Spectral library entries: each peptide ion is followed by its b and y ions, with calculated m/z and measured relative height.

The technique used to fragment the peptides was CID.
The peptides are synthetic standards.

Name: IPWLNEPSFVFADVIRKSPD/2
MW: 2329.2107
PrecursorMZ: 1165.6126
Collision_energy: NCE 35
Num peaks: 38
397.223 16 b3
446.225 2 y4
510.307 7 b4
602.326 9 y5
624.350 6 b5
697.377 1 y12^2
715.410 5 y6
753.393 38 b6
789.420 8 y14^2
814.478 48 y7
850.446 1 b7
853.941 3 y15^2
910.963 7 y16^2
929.505 12 y8
937.478 3 b8
967.505 38 y17^2
1000.542 13 y9
1007.051 73 b17^2
1050.568 100 b18^2
1060.544 60 y18^2
1084.546 7 b9
1099.094 23 b19^2
1109.071 89 y19^2
1147.611 23 y10
1183.615 6 b10
1246.679 13 y11
1330.683 4 b11
1393.747 7 y12
1401.720 4 b12
1480.779 6 y13
1516.747 23 b13
1577.832 94 y14
1615.816 3 b14
1706.875 12 y15
1728.900 4 b15
1820.918 17 y16
1885.001 3 b16
1934.002 8 y17

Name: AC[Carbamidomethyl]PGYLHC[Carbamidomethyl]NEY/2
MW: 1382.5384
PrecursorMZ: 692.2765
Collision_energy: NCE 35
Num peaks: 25
232.075 10 b2
311.124 1 y2
329.128 2 b3
386.149 2 b4
400.181 1 b7^2
418.174 1 y6^2
425.167 25 y3
480.197 4 b8^2
528.216 4 y8^2
537.218 5 b9^2
549.213 14 b5
576.743 100 y9^2
585.197 5 y4
601.740 79 b10^2
662.297 23 b6
722.256 8 y5
799.356 4 b7
835.340 35 y6
959.386 6 b8
998.404 3 y7
1055.425 4 y8
1073.429 5 b9
1152.478 59 y9
1202.472 6 b10
1312.509 1 y10

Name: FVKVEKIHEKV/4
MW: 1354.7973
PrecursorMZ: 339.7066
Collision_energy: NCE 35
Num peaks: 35
118.086 1 y1
188.116 1 y3^2
188.123 1 b3^2
209.127 1 y5^3
244.487 1 b6^3
246.181 1 y2
247.144 2 b2
251.825 1 y6^3
256.645 1 y4^2
282.181 1 b7^3
294.840 1 y7^3
302.179 1 b5^2
313.187 2 y5^2
370.561 34 y9^3
370.882 34 b9^3
375.224 2 y3
375.239 2 b3
377.235 2 y6^2
403.584 100 y10^3
413.580 12 b10^3
422.768 1 b7^2
441.756 5 y7^2
474.307 1 b4
491.290 17 y8^2
491.298 17 b8^2
512.283 1 y4
555.338 9 y9^2
555.819 9 b9^2
603.350 1 b5
625.367 1 y5
731.445 1 b6
753.462 1 y6
882.504 1 y7
981.573 1 y8
981.588 1 b8

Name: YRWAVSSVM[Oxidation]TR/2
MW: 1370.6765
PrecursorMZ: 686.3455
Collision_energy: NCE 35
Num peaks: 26
276.167 12 y2
305.155 1 y5^2
320.172 67 b2
382.198 1 b6^2
398.205 4 y7^2
423.202 4 y3
425.714 6 b7^2
475.248 2 b8^2
506.251 14 b3
522.270 20 y4
526.763 3 y9^2
577.288 16 b4
599.290 4 b10^2
604.814 11 y10^2
609.302 17 y5
676.357 39 b5
696.334 39 y6
763.389 12 b6
795.403 30 y7
850.421 15 b7
866.440 34 y8
949.489 41 b8
1052.519 100 y9
1096.524 19 b9
1197.572 16 b10
1208.620 1 y10

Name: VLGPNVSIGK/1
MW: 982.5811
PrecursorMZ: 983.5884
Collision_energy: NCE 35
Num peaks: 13
317.218 1 y3
367.234 1 b4
404.250 18 y4
481.277 20 b5
503.319 9 y5
580.345 26 b6
617.362 3 y6
667.377 17 b7
714.414 30 y7
771.436 100 y8
780.461 31 b8
837.483 21 b9
884.520 9 y9

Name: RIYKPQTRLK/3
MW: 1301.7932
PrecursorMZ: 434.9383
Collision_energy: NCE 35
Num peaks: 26
147.113 8 y1
208.653 1 y3^2
259.176 1 y4^2
260.197 3 y2
270.192 8 b2
281.179 2 b4^2
323.206 4 y5^2
329.705 19 b5^2
371.732 99 y6^2
416.298 21 y3
433.256 1 b3
444.259 1 b7^2
517.311 49 y8^2
517.346 49 y4
561.351 100 b4
573.853 9 y9^2
578.851 15 b9^2
645.404 20 y5
658.404 1 b5
742.457 25 y6
786.462 1 b6
870.552 1 y7
887.510 1 b7
1033.615 1 y8
1146.699 1 y9
1156.695 1 b9

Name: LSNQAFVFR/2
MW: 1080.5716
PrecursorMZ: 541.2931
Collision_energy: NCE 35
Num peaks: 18
175.119 7 y1
201.123 10 b2
315.166 7 b3
322.187 62 y2
384.214 4 y6^2
421.256 54 y3
441.235 82 y7^2
443.225 35 b4
484.751 23 y8^2
514.262 34 b5
568.324 99 y4
639.361 100 y5
661.330 18 b6
760.399 22 b7
767.420 39 y6
881.463 60 y7
907.467 10 b8
968.495 22 y8

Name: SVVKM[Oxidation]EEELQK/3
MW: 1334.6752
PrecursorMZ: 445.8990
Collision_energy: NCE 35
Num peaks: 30
138.089 1 y2^2
147.113 1 y1
187.108 10 b2
194.631 1 y3^2
259.153 1 y4^2
275.171 1 y2
281.157 1 b5^2
286.176 1 b3
323.674 1 y5^2
345.678 1 b6^2
388.195 1 y6^2
388.255 1 y3
410.199 1 b7^2
414.271 1 b4
461.713 1 y7^2
474.721 1 b8^2
517.298 2 y4
525.760 6 y8^2
531.263 1 b9^2
561.307 1 b5
575.295 100 y9^2
595.292 1 b10^2
624.829 1 y10^2
646.341 1 y5
690.349 1 b6
775.383 1 y6
819.392 1 b7
922.419 1 y7
948.434 1 b8
1061.518 1 b9

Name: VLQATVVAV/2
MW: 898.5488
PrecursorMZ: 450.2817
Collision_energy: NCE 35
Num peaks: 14
189.123 33 y2
213.160 6 b2
288.192 39 y3
341.218 16 b3
387.260 50 y4
412.255 24 b4
488.308 11 y5
513.303 49 b5
559.345 11 y6
612.372 68 b6
687.404 7 y7
711.440 73 b7
782.477 100 b8
800.488 2 y8

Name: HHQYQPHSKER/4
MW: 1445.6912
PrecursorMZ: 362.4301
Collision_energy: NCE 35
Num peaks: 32
135.066 1 b3^3
138.066 7 b2^2
175.119 6 y1
202.095 10 b3^2
216.632 2 y3^2
219.454 1 y5^3
251.805 8 y6^3
260.148 40 y4^2
275.125 59 b2
304.162 15 y2
310.144 15 b7^3
328.677 13 y5^2
339.155 17 b8^3
347.656 43 b5^2
377.204 100 y6^2
391.532 14 y9^3
396.183 1 b6^2
403.184 17 b3
424.867 5 b10^3
432.257 52 y3
437.218 3 y10^3
441.233 10 y7^2
464.712 16 b7^2
519.289 22 y4
522.765 26 y8^2
566.247 13 b4
586.794 5 y9^2
656.347 3 y5
694.306 4 b5
753.400 4 y6
791.358 1 b6
881.459 1 y7

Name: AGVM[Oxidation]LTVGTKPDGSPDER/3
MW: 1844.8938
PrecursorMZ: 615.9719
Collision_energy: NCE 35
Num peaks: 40
175.119 1 y1
228.134 7 b3
258.624 2 y4^2
304.162 55 y2
375.170 16 b4
388.164 1 y7^2
419.188 1 y3
436.691 53 y8^2
487.771 7 b10^2
488.254 23 b5
500.738 28 y9^2
516.241 6 y4
536.297 2 b11^2
551.262 18 y10^2
579.773 95 y11^2
589.301 14 b6
593.810 10 b12^2
603.273 5 y5
629.307 46 y12^2
660.295 18 y6
665.837 3 b14^2
679.831 100 y13^2
688.370 20 b7
714.364 2 b15^2
736.373 82 y14^2
745.391 3 b8
771.877 28 b16^2
775.322 4 y7
809.891 92 y15^2
836.398 2 b17^2
846.439 12 b9
859.425 6 y16^2
872.374 46 y8
974.534 19 b10
1000.469 1 y9
1101.517 1 y10
1158.539 1 y11
1186.614 1 b12
1243.635 1 b13
1330.667 1 b14

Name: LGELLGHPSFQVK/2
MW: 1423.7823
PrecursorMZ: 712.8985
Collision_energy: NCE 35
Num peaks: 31
246.181 3 y2
300.155 15 b3
374.240 2 y3
409.232 1 b8^2
413.239 16 b4
421.730 6 y7^2
450.240 3 y8^2
506.782 7 y9^2
521.308 5 y4
526.282 7 b10^2
526.324 7 b5
563.324 19 y10^2
583.345 11 b6
590.311 6 b11^2
608.340 8 y5
627.846 9 y11^2
639.846 8 b12^2
656.356 9 y12^2
705.393 100 y6
720.404 15 b7
817.457 3 b8
842.452 31 y7
899.473 98 y8
904.489 3 b9
1012.557 30 y9
1051.557 8 b10
1125.641 4 y10
1179.616 14 b11
1254.684 1 y11
1278.684 20 b12
1311.706 1 y12